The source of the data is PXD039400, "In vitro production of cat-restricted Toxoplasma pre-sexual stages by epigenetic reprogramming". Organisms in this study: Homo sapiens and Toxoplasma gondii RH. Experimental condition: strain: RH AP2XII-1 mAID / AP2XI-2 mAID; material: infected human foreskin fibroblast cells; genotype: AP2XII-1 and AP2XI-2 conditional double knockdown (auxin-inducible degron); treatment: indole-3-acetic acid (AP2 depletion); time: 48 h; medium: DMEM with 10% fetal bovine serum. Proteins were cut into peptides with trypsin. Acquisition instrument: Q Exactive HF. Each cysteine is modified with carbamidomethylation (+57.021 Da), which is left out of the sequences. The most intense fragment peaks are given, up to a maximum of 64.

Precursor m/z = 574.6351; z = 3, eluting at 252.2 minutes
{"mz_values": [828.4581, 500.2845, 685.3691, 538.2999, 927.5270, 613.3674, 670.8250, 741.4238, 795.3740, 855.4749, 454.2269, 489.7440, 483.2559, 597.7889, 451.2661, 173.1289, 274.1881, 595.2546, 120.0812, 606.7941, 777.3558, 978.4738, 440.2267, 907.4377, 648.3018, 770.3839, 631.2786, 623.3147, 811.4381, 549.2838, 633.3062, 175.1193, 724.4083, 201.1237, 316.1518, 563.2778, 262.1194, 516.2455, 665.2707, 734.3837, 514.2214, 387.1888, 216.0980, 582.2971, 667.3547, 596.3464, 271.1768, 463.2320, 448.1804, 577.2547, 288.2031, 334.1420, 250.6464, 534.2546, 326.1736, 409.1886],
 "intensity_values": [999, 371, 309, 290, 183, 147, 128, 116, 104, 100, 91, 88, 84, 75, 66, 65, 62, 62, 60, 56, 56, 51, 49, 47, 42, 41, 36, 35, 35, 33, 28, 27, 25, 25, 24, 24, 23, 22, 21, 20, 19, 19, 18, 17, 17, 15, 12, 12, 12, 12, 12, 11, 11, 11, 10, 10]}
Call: SIDAFNFVSQLPEVR
Confidence: 0.99
Modified residues: none | Chemical formula: C78H120N20O24 | Error: +2.9 ppm | Share of listed intensity explained: 60% | Backbone bonds with an ion: 12 of 14 | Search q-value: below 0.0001 | Organism: Toxoplasma gondii | Observed mass: 1720.883 Da
Matched peaks:
120.0812 imm. F
173.1289 a2
175.1193 y1
201.1237 b2
216.0980 int. SQ
250.6464 y4^2+
262.1194 int. FN
274.1881 y2
316.1518 b3
326.1736 int. PEV
334.1420 int. DAF
387.1888 b4
409.1886 int. FNF
448.1804 int. DAFN
483.2559 y4-NH3
500.2845 y4
516.2455 b5-H2O
534.2546 b5
596.3464 y5-NH3
613.3674 y5
631.2786 b6-NH3
648.3018 b6
741.4238 y6
777.3558 b7-H2O
795.3740 b7
811.4381 y7-NH3
828.4581 y7
927.5270 y8